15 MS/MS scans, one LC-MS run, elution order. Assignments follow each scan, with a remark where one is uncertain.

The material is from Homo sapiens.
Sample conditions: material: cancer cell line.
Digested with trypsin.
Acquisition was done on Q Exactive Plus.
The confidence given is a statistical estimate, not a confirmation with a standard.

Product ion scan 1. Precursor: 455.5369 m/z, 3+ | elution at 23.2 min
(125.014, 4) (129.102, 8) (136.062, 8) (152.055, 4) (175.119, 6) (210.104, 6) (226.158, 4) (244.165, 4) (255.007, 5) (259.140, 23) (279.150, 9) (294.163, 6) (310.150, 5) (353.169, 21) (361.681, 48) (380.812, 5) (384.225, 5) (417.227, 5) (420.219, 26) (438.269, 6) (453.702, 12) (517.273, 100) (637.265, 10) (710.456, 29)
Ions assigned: y1 +R = 175.119, y4 +SSA = 420.219, y5 +P = 517.273, y5(2+) = 259.140, b3 +ATH = 310.150, b7-98 = 637.265
Call: ATHGS(ph)NSLPSSAR [0.40]; or ATHGSNS(ph)LPSSAR [0.40]; or AT(ph)HGSNSLPSSAR [0.05]
Too few site-determining ions to place the modification firmly.
Measured neutral mass: 1363.589 Da

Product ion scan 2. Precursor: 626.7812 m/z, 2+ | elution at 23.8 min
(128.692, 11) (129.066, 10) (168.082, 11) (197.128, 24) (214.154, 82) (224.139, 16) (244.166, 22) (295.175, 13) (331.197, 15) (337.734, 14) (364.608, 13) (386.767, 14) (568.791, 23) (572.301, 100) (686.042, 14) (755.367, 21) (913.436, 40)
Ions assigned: y2 +PK = 244.166, y3 +S = 331.197, y6 +PGS = 572.301, y8-98 = 755.367, y10-98 = 913.436, b2-18 = 224.139, b3-18 = 295.175, a2 = 214.154
Call: QIASNS(ph)PGSSPK [0.85]
Chemical formula: C48H82N15O22P; Theoretical neutral mass: 1251.5496 Da; Cleavages seen: 3 of 11; Measured neutral mass: 1251.548 Da

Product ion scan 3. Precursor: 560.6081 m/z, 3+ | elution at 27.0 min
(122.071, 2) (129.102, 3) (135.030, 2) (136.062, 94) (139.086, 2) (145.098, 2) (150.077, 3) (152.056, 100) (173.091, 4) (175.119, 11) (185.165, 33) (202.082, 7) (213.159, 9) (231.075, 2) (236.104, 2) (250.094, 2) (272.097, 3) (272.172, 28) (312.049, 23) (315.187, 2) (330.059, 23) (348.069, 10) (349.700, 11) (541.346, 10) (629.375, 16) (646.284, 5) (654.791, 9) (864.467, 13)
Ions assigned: y1 +R = 175.119, y6 = 629.375, y6(2+) = 315.187, b2 +VL = 213.159, y7-98(2+) = 349.700, a2 = 185.165
Call: VLTANSNPSS(ph)PSAAKR [0.80]
Measured neutral mass: 1678.802 Da

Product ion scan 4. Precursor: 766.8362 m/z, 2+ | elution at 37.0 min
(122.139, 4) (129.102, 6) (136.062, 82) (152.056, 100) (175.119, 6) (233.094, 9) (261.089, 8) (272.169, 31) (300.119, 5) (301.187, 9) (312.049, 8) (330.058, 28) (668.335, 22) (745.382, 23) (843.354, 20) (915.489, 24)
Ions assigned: y1 +R = 175.119, y2 +P = 272.169, y7 = 843.354, b2 +ME = 261.089, y7-98 = 745.382, y9-98 = 915.489, a2 = 233.094
Call: MESTAGITTTTS(ph)PR [0.65]; or MESTAGITTT(ph)TSPR [0.05]; or MESTAGIT(ph)TTTSPR [0.05]; or MESTAGITTTT(ph)SPR [0.05]
Too few site-determining ions to place the modification firmly.
Measured neutral mass: 1531.658 Da

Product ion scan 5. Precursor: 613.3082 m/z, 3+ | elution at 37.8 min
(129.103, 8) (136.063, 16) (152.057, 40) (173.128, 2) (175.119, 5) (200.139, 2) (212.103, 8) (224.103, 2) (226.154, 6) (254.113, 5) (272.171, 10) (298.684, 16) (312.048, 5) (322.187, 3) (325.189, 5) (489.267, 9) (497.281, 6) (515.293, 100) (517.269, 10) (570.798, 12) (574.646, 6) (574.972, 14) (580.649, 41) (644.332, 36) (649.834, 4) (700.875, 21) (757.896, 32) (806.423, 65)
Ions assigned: y1 +R = 175.119, y2 +P = 272.171, y5(2+) +PAR = 298.684, b2 +KP = 226.154, y10-98(2+) = 489.267, y11-98(2+) = 570.798, y12-98(2+) = 644.332, y13-98(2+) = 700.875, y14-98(2+) = 757.896, y15-98(2+) = 806.423, b3-18 = 322.187, precursor-98(3+) = 580.649, int. PN = 212.103, int. PNI = 325.189
Call: KPNIFYSGPAS(ph)PARPR [0.80]; or KPNIFYS(ph)GPASPARPR [0.15]
Too few site-determining ions to place the modification firmly.
Measured neutral mass: 1836.903 Da

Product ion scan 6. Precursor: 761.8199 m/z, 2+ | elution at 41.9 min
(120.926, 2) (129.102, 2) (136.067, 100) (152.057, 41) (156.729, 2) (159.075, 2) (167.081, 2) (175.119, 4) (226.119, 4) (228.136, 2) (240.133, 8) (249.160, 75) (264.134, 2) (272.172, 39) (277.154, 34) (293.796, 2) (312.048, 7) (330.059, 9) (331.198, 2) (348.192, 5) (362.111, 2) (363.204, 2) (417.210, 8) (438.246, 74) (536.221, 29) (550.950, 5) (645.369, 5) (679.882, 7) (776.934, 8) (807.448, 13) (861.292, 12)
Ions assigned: y1 +R = 175.119, y2 +P = 272.172, y4 +PS(ph) = 536.221, y7 +GST(ph) = 861.292, b2 +YI = 277.154, b3 +A = 348.192, y4-98 = 438.246, b4-18 = 417.210, a2 = 249.160, int. AS = 159.075, int. VQ = 228.136, int. PS(ph)P = 362.111
Call: YIASVQGST(ph)PS(ph)PR [0.50]; or YIASVQGS(ph)TPS(ph)PR [0.25]; or YIAS(ph)VQGSTPS(ph)PR [0.20]
Too few site-determining ions to place the modification firmly.
Measured neutral mass: 1521.625 Da

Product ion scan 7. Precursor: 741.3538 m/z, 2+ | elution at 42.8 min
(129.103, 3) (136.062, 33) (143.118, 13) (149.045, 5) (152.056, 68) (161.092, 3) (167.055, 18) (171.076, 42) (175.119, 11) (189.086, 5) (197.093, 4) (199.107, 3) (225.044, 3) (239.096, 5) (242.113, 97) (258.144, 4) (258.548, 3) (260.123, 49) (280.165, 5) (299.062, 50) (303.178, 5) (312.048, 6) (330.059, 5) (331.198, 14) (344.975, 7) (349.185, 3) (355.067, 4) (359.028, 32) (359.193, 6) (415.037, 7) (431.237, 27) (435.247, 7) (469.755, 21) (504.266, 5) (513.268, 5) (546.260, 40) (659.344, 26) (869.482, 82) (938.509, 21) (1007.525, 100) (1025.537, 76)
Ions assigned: y1 +R = 175.119, y2 +Q = 303.178, y3 +Q = 431.237, y4 +D = 546.260, y5 +L = 659.344, y7 +PL = 869.482, y7(2+) = 435.247, b2 +TS = 189.086, b3 +A = 260.123, b4 +V = 359.193, y8-98 = 938.509, y8-98(2+) = 469.755, y9-98 = 1025.537, y9-98(2+) = 513.268, b2-18 = 171.076, b3-18 = 242.113, a2 = 161.092, a4 = 331.198, int. SAV = 258.144
Call: TSAVSS(ph)PLLDQQR [0.99]
Chemical formula: C58H101N18O25P; Theoretical neutral mass: 1480.6923 Da; Cleavages seen: 9 of 12; Measured neutral mass: 1480.693 Da

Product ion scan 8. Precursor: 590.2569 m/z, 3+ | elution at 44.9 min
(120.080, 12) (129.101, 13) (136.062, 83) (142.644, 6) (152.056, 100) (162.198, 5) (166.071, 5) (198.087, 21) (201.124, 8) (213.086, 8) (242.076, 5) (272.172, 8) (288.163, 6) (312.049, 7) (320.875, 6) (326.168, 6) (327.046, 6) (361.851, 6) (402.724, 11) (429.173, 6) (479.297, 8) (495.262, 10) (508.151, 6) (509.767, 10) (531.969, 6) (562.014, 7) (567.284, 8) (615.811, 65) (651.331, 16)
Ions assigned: y6(2+) = 402.724, y8(2+) +VD = 509.767, y9(2+) +D = 567.284, y10(2+) +P = 615.811, y11(2+) +A = 651.331, b3-98 = 242.076
Call: GDS(ph)GAAPDVDDKLC(cam)LR [0.90]
Chemical formula: C68H114N21O30PS; Theoretical neutral mass: 1767.7499 Da; Cleavages seen: 5 of 15; Measured neutral mass: 1767.749 Da

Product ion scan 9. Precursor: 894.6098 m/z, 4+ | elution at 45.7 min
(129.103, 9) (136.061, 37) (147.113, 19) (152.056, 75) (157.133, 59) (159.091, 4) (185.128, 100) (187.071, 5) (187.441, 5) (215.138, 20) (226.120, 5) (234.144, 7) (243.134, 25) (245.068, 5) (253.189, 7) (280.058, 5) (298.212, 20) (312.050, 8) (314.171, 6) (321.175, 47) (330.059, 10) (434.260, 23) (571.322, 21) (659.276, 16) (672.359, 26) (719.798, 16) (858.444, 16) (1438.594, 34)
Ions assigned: y1 +K = 147.113, y2 +S = 234.144, y3 +S = 321.175, y4 +L = 434.260, y5 +H = 571.322, y6 +T = 672.359, y7 +W = 858.444, b2 +IA = 185.128, b3 +L = 298.212, y1-18 = 129.103, a2 = 157.133, int. EG = 187.071, int. LE-28 = 215.138, int. LE = 243.134, int. ALE = 314.171, imm W = 159.091
Call: IALESEGRPEEQM(ox)ES(ph)DNC(cam)SGGDDDWTHLSSK [0.35]; or IALESEGRPEEQM(ox)ESDNC(cam)S(ph)GGDDDWTHLSSK [0.25]; or IALES(ph)EGRPEEQM(ox)ESDNC(cam)SGGDDDWTHLSSK [0.25]
Too few site-determining ions to place the modification firmly.
Measured neutral mass: 3574.410 Da

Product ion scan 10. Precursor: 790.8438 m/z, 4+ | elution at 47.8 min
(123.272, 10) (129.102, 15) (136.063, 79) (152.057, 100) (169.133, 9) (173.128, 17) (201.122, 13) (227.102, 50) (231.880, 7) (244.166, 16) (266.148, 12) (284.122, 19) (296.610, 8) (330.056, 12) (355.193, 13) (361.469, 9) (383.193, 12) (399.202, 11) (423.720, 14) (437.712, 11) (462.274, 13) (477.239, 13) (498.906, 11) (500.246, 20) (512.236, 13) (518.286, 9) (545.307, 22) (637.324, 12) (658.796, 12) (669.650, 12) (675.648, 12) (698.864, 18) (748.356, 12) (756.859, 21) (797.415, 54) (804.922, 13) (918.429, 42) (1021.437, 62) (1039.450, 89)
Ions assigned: y3 +HDK = 399.202, y4 +T = 500.246, y7 +PSL = 797.415, b2 +SL = 201.122, b10 = 1039.450, y1-18 = 129.102, y9-98(2+) = 477.239, y12-98(2+) = 658.796, y14-98(2+) = 756.859, b10-18 = 1021.437, a2 = 173.128, int. PEG = 284.122, int. PEGV = 383.193, int. PEGVE = 512.236
Call: SLGYHGSSYSPEGVEPVS(ph)PVSS(ph)PSLTHDK [0.70]; or SLGYHGSSYSPEGVEPVS(ph)PVS(ph)SPSLTHDK [0.15]
Too few site-determining ions to place the modification firmly.
Measured neutral mass: 3159.346 Da

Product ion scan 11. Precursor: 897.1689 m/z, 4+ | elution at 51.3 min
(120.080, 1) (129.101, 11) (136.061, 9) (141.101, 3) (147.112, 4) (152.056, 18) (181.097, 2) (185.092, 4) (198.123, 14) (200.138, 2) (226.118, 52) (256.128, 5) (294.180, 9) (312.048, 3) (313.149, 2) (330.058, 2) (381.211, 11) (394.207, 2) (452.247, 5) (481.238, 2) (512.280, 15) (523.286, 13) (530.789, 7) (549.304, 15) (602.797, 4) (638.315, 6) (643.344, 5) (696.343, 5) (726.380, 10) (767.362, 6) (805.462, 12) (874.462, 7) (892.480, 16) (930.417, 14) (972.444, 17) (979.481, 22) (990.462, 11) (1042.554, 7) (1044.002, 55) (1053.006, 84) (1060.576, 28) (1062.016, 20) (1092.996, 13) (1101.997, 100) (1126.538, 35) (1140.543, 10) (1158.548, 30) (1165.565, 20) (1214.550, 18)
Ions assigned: y1 +K = 147.112, y2 +F = 294.180, y3 +S = 381.211, y4 +A = 452.247, y5 +A = 523.286, y6 +D = 638.315, y7 +E = 767.362, y8 +Y = 930.417, y10 +PV = 1126.538, y19(2+) = 1101.997, y21(2+) +PQ = 1214.550, b2 +AK = 200.138, b9 = 990.462, b11 +PA = 1158.548, y1-18 = 129.101, y19-98(2+) = 1053.006, y19-18(2+) = 1092.996, y21-98(2+) = 1165.565, b5-98 = 512.280, b9-98 = 892.480, b9-18 = 972.444, b11-98 = 1060.576, b11-18 = 1140.543, b11-98(2+) = 530.789, b13-98(2+) = 643.344, int. SP = 185.092, int. PQ-28 = 198.123, int. PQ = 226.118, int. SPA = 256.128, int. PAPQ = 394.207, int. PPVSPA = 549.304, int. PTEERL = 726.380, imm F = 120.080
Call: AKTQT(ph)PPVSPAPQPTEERLPSS(ph)PVYEDAASFK [0.55]; or AKT(ph)QTPPVSPAPQPTEERLPSS(ph)PVYEDAASFK [0.10]; or AKTQT(ph)PPVSPAPQPTEERLPS(ph)SPVYEDAASFK [0.10]
Too few site-determining ions to place the modification firmly.
Measured neutral mass: 3584.646 Da

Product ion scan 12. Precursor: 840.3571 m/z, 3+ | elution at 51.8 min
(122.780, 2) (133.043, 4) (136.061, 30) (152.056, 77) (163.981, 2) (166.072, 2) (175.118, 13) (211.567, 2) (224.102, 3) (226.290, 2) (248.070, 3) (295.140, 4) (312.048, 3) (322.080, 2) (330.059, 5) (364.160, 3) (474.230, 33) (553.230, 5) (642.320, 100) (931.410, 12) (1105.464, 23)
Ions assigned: y1 +R = 175.118, y4 +PSD = 474.230, y6 +PA = 642.320, y9 +SSD = 931.410, b3 +S(ph)PG = 322.080, b3-98 = 224.102, b4-98 = 295.140, int. C(cam)S = 248.070, imm C(cam) = 133.043
Call: S(ph)PGASVSSSLTSLC(cam)SSSSDPAPSDR [0.80]
Measured neutral mass: 2518.049 Da

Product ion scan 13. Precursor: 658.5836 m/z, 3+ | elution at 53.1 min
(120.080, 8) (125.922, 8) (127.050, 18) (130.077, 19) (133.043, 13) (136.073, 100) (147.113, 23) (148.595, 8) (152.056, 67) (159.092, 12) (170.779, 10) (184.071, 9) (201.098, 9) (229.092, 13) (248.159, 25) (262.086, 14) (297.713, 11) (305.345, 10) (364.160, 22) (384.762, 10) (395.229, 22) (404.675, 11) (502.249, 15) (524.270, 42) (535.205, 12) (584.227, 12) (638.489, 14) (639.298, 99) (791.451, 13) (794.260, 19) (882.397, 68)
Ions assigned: y1 +K = 147.113, y2 +T = 248.159, y3 +F = 395.229, y4 +E = 524.270, y5 +D = 639.298, y7 +GW = 882.397, b4 = 229.092, y6-17(2+) = 404.675, a4 = 201.098, int. TC(cam) = 262.086, imm F = 120.080, imm C(cam) = 133.043, imm Y = 136.073, imm W = 159.092
Call: GGGGYTC(cam)QS(ph)GSGWDEFTK [0.55]; or GGGGYTC(cam)QSGS(ph)GWDEFTK [0.15]; or GGGGYT(ph)C(cam)QSGSGWDEFTK [0.15]; or GGGGY(ph)TC(cam)QSGSGWDEFTK [0.05]
Too few site-determining ions to place the modification firmly.
Measured neutral mass: 1972.729 Da

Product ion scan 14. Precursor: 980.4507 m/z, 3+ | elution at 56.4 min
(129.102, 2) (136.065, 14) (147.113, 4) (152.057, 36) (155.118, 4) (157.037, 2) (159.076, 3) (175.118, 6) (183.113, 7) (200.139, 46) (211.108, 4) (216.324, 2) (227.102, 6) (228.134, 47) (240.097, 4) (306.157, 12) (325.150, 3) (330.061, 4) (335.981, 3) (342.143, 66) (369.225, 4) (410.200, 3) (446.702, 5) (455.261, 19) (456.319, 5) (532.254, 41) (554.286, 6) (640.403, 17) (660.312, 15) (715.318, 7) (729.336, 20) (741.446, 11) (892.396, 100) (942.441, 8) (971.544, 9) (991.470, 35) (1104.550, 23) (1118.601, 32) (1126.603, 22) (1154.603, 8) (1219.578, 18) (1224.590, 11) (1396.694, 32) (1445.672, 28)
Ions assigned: y1 +R = 175.118, y2 +M = 306.157, y4 +PE = 532.254, y5 +Q = 660.312, y23(3+) = 942.441, b2 +NL = 228.134, b4 +NI = 455.261, b10 = 1154.603, b12 +NQ = 1396.694, y6-98 = 729.336, y7-98 = 892.396, y7-98(2+) = 446.702, y8-98 = 991.470, y9-98 = 1104.550, y10-98 = 1219.578, y12-98 = 1445.672, b2-17 = 211.108, b3-17 = 325.150, a2 = 200.139, a10 = 1126.603, int. PE = 227.102
Call: NLNIINTHAYNQPEDLVYS(ph)QPEMR [0.99]
Chemical formula: C124H192N35O44PS; Theoretical neutral mass: 2938.3321 Da; Cleavages seen: 9 of 23; Measured neutral mass: 2938.330 Da

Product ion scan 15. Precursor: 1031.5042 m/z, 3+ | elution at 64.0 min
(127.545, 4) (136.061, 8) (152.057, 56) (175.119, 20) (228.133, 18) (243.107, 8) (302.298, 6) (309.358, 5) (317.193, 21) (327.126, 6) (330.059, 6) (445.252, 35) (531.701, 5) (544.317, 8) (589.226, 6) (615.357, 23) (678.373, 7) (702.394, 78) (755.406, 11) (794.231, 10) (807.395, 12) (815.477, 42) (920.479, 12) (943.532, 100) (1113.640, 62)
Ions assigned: y1 +R = 175.119, y3 +AA = 317.193, y4 +Q = 445.252, y5 +V = 544.317, y6 +A = 615.357, y7 +S = 702.394, y8 +L = 815.477, y9 +Q = 943.532, y11 +GI = 1113.640, y13(2+) +NQ = 678.373, b2 +VQ = 228.133, int. QN = 243.107
Call: VQNTS(ph)LEAIVQNASSDNQGIQLSAVQAAR [0.40]; or VQNT(ph)SLEAIVQNASSDNQGIQLSAVQAAR [0.25]; or VQNTSLEAIVQNAS(ph)SDNQGIQLSAVQAAR [0.10]; or VQNTSLEAIVQNASS(ph)DNQGIQLSAVQAAR [0.10]
Too few site-determining ions to place the modification firmly.
Measured neutral mass: 3091.491 Da